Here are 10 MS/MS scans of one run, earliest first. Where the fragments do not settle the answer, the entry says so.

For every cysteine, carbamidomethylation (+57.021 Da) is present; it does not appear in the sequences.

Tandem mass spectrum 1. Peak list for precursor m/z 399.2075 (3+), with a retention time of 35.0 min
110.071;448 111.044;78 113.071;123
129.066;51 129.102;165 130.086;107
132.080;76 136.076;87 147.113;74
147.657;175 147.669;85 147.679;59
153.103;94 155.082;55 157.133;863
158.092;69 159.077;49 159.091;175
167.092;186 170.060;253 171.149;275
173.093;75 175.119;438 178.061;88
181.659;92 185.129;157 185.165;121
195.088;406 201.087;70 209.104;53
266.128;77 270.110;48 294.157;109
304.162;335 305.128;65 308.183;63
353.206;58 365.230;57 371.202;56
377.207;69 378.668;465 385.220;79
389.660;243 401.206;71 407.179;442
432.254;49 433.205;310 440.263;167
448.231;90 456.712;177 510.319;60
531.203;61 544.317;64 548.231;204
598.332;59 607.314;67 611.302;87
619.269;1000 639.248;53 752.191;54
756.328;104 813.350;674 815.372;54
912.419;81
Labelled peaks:
  175.119 y1
  304.162 y2
  433.205 y3
  548.231 y4
  619.269 y5
  756.328 y6
  378.668 y6^2
  813.350 y7
  407.179 y7^2
  912.419 y8
  456.712 y8^2
  185.129 b2
  158.092 y1-NH3
  531.203 y4-NH3
  157.133 a2
  167.092 int. GH-CO
  195.088 int. GH
  209.104 int. HA
  294.157 int. VGH
  110.071 immonium H
Best hit: ALVVGHADEER (prob. 99%)
Calculated monoisotopic mass: 1194.5993 Da | Matched intensity: 62% | Cleavages seen: 9 of 10 | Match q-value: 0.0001

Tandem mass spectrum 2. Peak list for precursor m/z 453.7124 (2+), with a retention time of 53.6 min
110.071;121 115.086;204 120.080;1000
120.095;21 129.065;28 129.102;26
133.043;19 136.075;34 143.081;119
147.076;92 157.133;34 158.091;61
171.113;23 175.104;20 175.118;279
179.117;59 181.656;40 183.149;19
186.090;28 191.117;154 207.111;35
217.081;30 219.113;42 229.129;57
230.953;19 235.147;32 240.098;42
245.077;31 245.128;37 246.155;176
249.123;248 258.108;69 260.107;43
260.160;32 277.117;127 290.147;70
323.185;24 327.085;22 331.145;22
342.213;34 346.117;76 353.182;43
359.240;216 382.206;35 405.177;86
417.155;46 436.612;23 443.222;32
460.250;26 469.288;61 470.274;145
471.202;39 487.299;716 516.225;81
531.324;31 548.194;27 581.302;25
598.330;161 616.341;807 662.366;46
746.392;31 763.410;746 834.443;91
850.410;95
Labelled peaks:
  147.076 y2
  260.160 y3
  260.107 b2
  516.225 b5
  129.065 y2-H2O
  133.043 immonium C(cam)
Best hit: VCGQAMIGA (prob. 90%)
Calculated monoisotopic mass: 905.4099 Da | Matched intensity: 4% | Cleavages seen: 4 of 8 | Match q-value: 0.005
Further peaks fit a co-eluting peptide: AAFEQLAR (2+), giving b2 143.081, y1 175.118, y2 246.155, y3 359.240, y4 487.299, y5 616.341, y6 763.410, y7 834.443

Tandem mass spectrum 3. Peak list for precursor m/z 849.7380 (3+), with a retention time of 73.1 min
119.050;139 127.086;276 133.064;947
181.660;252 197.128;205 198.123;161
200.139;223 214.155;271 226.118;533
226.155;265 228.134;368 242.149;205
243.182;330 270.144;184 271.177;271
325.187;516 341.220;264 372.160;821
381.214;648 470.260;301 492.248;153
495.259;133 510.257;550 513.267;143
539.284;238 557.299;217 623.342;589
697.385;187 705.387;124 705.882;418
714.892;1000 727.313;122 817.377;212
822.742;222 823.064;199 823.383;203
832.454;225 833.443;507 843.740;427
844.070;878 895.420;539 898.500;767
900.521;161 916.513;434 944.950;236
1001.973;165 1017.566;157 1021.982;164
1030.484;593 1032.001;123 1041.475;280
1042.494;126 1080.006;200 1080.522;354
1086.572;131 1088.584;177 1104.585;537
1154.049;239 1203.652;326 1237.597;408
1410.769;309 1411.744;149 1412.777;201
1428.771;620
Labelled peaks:
  727.313 y6
  1041.475 y9
  1237.597 y11
  817.377 y15^2
  895.420 y17^2
  944.950 y18^2
  1001.973 y19^2
  1030.484 y20^2
  242.149 b2
  325.187 b3-CH4SO
  372.160 b3-NH3
  214.155 a2
  843.740 p-H2O^3
  844.070 p-NH3^3
Best hit: QLM[Oxidation]VGNVGVGSDHPVSVQSMCTTK (prob. 90%)
Calculated monoisotopic mass: 2546.1927 Da | Matched intensity: 27% | Cleavages seen: 9 of 23 | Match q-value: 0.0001

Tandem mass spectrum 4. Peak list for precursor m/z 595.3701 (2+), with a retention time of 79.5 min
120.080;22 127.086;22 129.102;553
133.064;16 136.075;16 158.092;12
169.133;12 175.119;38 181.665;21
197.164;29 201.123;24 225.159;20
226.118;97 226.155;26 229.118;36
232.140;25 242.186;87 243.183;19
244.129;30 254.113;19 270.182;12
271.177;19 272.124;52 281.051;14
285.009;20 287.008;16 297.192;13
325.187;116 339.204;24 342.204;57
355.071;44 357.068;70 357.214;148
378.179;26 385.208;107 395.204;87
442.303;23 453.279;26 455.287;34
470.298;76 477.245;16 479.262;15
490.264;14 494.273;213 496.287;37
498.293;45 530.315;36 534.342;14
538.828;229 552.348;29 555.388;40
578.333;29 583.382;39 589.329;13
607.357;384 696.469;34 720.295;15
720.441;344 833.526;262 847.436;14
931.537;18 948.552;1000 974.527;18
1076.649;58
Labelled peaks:
  175.119 y1
  232.140 y2
  395.204 y3
  494.273 y4
  607.357 y5
  720.441 y6
  833.526 y7
  948.552 y8
  1076.649 y9
  538.828 y9^2
  242.186 b2
  357.214 b3
  470.298 b4
  583.382 b5
  696.469 b6
  158.092 y1-NH3
  378.179 y3-NH3
  477.245 y4-NH3
  530.315 y9-NH3^2
  225.159 b2-NH3
  339.204 b3-H2O
  442.303 a4
  555.388 a5
  201.123 int. DL-CO
  229.118 int. DL
  244.129 int. KD
  342.204 int. DLL
  455.287 int. DLLI
  136.075 immonium Y
Best hit: IKDLLIVYGR (prob. 99%)
Calculated monoisotopic mass: 1188.7230 Da | Matched intensity: 68% | Cleavages seen: 9 of 9 | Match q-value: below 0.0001

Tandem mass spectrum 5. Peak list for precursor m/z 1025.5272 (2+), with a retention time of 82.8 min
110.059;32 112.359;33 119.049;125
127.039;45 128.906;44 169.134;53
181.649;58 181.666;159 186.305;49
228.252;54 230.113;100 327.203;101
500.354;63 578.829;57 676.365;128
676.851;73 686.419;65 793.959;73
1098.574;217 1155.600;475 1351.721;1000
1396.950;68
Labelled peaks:
  500.354 y4
  686.419 y6
  1098.574 y10
  1155.600 y11
  1351.721 y13
  676.365 y13^2
  327.203 b3
Best hit: IVNADGEPVGPGEEGELLVR (prob. 90%)
Calculated monoisotopic mass: 2049.0378 Da | Matched intensity: 67% | Cleavages seen: 6 of 19 | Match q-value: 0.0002

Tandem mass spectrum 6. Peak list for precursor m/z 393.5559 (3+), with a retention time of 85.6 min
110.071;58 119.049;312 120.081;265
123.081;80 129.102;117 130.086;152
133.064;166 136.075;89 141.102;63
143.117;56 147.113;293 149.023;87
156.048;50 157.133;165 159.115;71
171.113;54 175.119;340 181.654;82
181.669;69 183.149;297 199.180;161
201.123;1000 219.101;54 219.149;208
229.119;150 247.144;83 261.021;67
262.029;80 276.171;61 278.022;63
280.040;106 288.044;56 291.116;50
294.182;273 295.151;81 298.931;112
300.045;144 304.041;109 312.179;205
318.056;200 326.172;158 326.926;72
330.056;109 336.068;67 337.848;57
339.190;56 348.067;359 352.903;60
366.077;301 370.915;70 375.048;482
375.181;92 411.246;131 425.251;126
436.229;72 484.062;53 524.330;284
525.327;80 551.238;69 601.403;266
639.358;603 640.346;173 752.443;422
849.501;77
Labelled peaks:
  175.119 y1
  312.179 y2
  411.246 y3
  524.330 y4
  639.358 y5
  752.443 y6
  849.501 y7
  425.251 y7^2
  229.119 b2
  295.151 y2-NH3
  201.123 a2
  326.172 int. PLD
  110.071 immonium H
Best hit: DLTPLDLVHR (prob. 99%)
Calculated monoisotopic mass: 1177.6455 Da | Matched intensity: 35% | Cleavages seen: 8 of 9 | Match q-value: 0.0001

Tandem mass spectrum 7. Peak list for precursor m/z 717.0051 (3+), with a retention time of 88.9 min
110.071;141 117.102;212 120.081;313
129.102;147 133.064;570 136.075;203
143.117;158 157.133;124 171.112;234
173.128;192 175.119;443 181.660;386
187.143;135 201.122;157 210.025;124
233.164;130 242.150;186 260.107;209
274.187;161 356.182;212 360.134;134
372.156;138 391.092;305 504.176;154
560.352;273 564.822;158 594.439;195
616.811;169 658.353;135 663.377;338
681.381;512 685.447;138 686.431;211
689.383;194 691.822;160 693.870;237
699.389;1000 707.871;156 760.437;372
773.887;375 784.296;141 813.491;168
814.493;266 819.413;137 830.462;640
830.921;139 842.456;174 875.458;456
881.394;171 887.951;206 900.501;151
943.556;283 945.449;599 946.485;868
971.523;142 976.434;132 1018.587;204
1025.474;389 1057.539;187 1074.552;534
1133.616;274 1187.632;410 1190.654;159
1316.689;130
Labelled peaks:
  175.119 y1
  560.352 y5
  760.437 y7
  875.458 y8
  946.485 y9
  1074.552 y10
  1187.632 y11
  658.353 y12^2
  693.870 y13^2
  773.887 y14^2
  887.951 y16^2
  945.449 y17^2
  1025.474 y18^2
  260.107 b2
  1057.539 y10-NH3
  360.134 int. CAQ
  391.092 int. CDD
  504.176 int. CDDL
Best hit: VCDDLCAQLQADAEGVTKR (prob. 99%)
Calculated monoisotopic mass: 2147.9940 Da | Matched intensity: 38% | Cleavages seen: 13 of 18 | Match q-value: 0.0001

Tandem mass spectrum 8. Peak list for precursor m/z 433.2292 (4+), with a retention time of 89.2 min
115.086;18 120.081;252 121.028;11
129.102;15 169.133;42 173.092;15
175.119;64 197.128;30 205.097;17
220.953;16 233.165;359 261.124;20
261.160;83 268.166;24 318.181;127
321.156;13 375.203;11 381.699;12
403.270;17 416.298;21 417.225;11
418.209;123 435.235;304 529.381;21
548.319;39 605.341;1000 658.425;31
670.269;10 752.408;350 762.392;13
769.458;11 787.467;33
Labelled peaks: none
Best hit: unknown
Some peaks fit a peptide that may have been co-isolated: LFGLPYR (2+), giving y1 175.119, b2 261.160, b3 318.181, y3 435.235, y4 548.319, y5 605.341, y6 752.408

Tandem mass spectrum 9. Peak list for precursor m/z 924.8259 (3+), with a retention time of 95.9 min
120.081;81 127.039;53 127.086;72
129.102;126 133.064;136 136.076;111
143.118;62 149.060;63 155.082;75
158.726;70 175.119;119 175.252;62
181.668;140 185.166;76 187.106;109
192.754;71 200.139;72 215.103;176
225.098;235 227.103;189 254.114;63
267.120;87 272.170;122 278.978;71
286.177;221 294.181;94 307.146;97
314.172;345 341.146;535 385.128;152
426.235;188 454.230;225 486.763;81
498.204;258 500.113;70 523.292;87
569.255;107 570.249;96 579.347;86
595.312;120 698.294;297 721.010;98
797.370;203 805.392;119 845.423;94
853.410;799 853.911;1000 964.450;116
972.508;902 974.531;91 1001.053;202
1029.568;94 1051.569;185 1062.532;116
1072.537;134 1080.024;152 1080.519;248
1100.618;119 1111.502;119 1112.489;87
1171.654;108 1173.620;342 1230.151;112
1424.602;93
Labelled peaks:
  175.119 y1
  972.508 y10
  486.763 y10^2
  1100.618 y11
  1171.654 y12
  1001.053 y21^2
  1051.569 y22^2
  1173.620 y24^2
  1230.151 y25^2
  215.103 b2
  314.172 b3
  187.106 a2
  286.177 a3
Best hit: VDVIDETGATVSSTLLAKPPSTSAVASR (prob. 90%)
Calculated monoisotopic mass: 2771.4553 Da | Matched intensity: 27% | Cleavages seen: 9 of 27 | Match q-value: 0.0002

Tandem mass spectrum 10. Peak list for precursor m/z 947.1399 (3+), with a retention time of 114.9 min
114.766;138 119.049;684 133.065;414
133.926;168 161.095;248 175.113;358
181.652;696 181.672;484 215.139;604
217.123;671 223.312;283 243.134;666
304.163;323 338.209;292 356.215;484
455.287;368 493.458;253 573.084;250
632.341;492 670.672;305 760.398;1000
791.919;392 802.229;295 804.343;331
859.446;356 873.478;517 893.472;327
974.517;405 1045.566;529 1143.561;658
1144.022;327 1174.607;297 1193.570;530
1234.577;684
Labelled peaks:
  632.341 y6
  760.398 y7
  873.478 y8
  974.517 y9
  1045.566 y10
  1174.607 y11
  243.134 b2
  356.215 b3
  455.287 b4
  338.209 b3-H2O
  893.472 b9-H2O
  215.139 a2
Best hit: ELLVVDGANHYPEDIEATIQEITGGR (prob. 90%)
Calculated monoisotopic mass: 2838.4036 Da | Matched intensity: 40% | Cleavages seen: 9 of 25 | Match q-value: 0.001

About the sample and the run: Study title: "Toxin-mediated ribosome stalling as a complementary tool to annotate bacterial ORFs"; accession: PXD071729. In terms of species, the sample is from Mycobacterium tuberculosis H37Rv. Enzymatic digestion was performed using trypsin. Instrument for these spectra: Orbitrap Eclipse.